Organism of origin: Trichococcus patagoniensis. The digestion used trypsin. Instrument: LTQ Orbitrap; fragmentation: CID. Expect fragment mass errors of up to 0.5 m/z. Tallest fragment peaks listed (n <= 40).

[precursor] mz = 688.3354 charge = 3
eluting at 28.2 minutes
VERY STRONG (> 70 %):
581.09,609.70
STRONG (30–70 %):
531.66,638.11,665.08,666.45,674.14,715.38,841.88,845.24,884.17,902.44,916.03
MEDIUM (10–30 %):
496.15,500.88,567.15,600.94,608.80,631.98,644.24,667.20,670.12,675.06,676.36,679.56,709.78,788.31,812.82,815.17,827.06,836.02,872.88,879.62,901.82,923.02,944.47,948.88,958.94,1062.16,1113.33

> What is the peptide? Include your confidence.
RM[Oxidation]DADC[Carbamidomethyl]IIAVGGGSPIDTAK (0.99)

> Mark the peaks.
496.15,b8++
531.66,b9++
581.09,b10++
609.70,b11++
638.11,b12++
644.24,y6+
666.45,b13++
788.31,y8+
815.17,b16++
845.24,y9+
872.88,b17++
902.44,y10+
958.94,b19++
1062.16,b9+

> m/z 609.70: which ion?
The peak at m/z 609.70 is the ion b11++, which here means the first 11 residues (RMDADCIIAVG), charge 2+.

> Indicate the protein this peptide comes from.
Lactaldehyde reductase (C8U37_110110, A0A2T5IK45), residues 85 to 104.